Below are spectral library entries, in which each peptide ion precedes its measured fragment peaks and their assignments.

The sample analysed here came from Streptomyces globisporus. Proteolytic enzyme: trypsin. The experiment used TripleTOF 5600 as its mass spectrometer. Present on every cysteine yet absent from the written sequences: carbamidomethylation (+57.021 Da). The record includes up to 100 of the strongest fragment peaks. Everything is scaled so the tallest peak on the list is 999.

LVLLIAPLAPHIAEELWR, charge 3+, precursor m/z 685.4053
70.068  120 <P immonium>
86.098  844 <L/I immonium>
110.073  133 <H immonium>
141.099  82
143.157  134
169.098  85 <int(AP)>
175.120  193 <y1>
183.154  155
185.167  839 <a2>
199.180  382
201.118  126
207.123  109
211.146  179 <int(PL)>
213.159  999 <b2>
227.169  187
227.180  396
235.116  116
257.193  79
281.226  73
282.178  135
326.227  105
326.244  567 <b3>
326.264  105
340.263  93
340.276  77
341.015  91
341.024  81
353.205  69
353.213  134
355.067  65
411.301  70
429.088  97
429.097  122
439.305  73
439.329  143 <b4>
439.353  83
466.298  83
469.199  71
510.361  72
516.290  68 <int(PLAPH)>
527.278  116 <y8²⁺>
527.293  94
563.367  210
575.814  184 <y9²⁺>
575.828  99
603.301  92
611.326  87 <y10²⁺>
716.383  404 <y12²⁺>
716.401  360
716.426  186
732.360  68 <y5>
732.404  63
751.888  85
751.911  506 <y13²⁺>
751.932  166
803.385  86
803.401  272 <y6>
803.418  199
803.442  104
808.434  331
808.454  168 <y14²⁺>
808.468  304
808.484  91
864.987  184 <y15²⁺>
865.021  74
916.467  79
916.481  186 <y7>
916.501  200
921.507  107
921.532  191 <y16²⁺>
921.570  75
947.550  69
1053.549  62 <y8>
1053.575  62
1133.558  63 <y9-NH3>
1150.535  176
1150.557  495
1150.575  515
1150.589  642 <y9>
1150.615  559
1150.653  152
1150.674  78
1150.691  64
1205.625  79
1221.623  115
1221.647  65 <y10>
1221.668  65
1263.655  80
1334.681  66
1334.717  153 <y11>
1431.722  151
1431.754  62 <y12>
1431.804  104
1431.825  68
1463.736  87
1484.843  130
1502.748  69
1728.904  72
2053.070  94
3447.531  88
Chance of being right: 99%

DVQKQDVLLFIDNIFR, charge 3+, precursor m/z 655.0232
72.083  73 <V immonium>
84.082  49 <K-NH3 immonium>
86.099  999 <L/I immonium>
101.073  53
120.083  656 <F immonium>
129.102  34
129.114  28 <R immonium>
175.121  169 <y1>
187.111  204 <a2>
199.186  28
215.102  99 <b2>
215.113  60
227.179  45
229.122  28
233.168  237
240.131  28
244.097  32
257.159  37
261.157  96
261.168  70
305.160  39 <y2-NH3>
315.166  46 <a3>
322.185  104 <y2>
322.196  94
343.163  172 <b3>
343.183  25
393.214  82
399.272  31
407.208  62 <b7²⁺>
407.222  41
435.276  79 <y3>
454.237  27 <b4-NH3>
456.245  41 <int(QDVL)>
456.262  30
459.148  64
462.757  39 <y7²⁺>
471.237  36
471.251  59 <b4>
471.267  73
477.302  26
479.277  38
483.225  36
489.245  30
490.229  41 <int(FIDN)>
500.251  25 <int(QKQD)>
519.302  26 <y8²⁺>
520.298  80 <b9²⁺>
532.300  42
549.307  300
549.321  250 <y4>
571.327  33
581.305  51 <b5-H2O>
584.325  99
584.345  147
599.309  84 <b5>
599.327  54
647.297  28
647.332  32
664.332  818 <y5>
694.360  34
694.390  46
695.379  48
697.407  85
697.437  30
712.383  40
712.402  50
714.329  169
714.346  250 <b6>
714.392  38
777.378  115
777.418  634 <y6>
777.484  41
785.399  32
813.391  437
813.426  201 <b7>
825.469  28
827.422  52
898.488  35
907.432  28
907.466  63 <y7-NH3>
907.494  37
909.464  39 <b8-NH3>
909.489  32
924.449  239
924.481  928 <y7>
926.464  348
926.489  350 <b8>
926.511  285
1021.536  27
1037.546  158
1037.580  321 <y8>
1037.642  41
1039.562  163
1039.589  137 <b9>
1039.613  64
1039.647  33
1149.618  31
1150.642  84
1150.676  36 <y9>
1186.629  54 <b10>
Chance of being right: 99%